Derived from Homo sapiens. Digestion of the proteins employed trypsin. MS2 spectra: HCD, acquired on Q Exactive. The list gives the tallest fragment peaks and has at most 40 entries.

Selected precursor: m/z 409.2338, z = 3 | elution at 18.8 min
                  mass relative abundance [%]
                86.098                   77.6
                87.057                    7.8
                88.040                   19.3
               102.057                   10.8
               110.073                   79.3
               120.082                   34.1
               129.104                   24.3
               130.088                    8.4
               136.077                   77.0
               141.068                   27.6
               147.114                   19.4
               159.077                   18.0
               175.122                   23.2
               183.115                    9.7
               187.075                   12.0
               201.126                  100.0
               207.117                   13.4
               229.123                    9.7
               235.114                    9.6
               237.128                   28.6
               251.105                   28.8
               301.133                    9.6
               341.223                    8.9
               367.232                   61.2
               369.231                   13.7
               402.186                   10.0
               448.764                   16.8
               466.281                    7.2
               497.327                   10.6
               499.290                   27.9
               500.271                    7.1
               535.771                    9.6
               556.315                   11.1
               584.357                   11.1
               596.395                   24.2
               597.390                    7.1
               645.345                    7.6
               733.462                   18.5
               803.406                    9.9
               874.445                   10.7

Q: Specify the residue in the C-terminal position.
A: Lysine, i.e. K.

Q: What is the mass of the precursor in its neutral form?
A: 1224.680 Da, which is the difference m/z − 1.00728 multiplied by 3.

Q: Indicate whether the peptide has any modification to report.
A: Negative.

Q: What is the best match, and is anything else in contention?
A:
- DLTYHVRPPK - 99%

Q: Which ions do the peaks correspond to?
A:
  86.10 L/I immonium
  88.04 a(1)
  110.07 H immonium
  129.10 y(1)-H2O
  130.09 y(1)-NH3
  136.08 Y immonium
  147.11 y(1)
  201.13 a(2)
  229.12 b(2)
  301.13 internal-YH
  341.22 y(3)
  367.23 y(6)^2
  402.19 internal-TYH
  448.76 y(7)^2
  497.33 y(4)
  499.29 y(8)^2
  596.40 y(5)
  733.46 y(6)

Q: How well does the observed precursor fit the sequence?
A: +14.7 ppm, based on a calculated m/z of 409.2278.

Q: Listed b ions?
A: b2.

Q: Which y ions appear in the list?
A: y1, y3, y4, y5, y6, y7 and y8.

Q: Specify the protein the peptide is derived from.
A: Calcium uniporter protein, mitochondrial (MCU, Q8NE86), residues 155 to 164.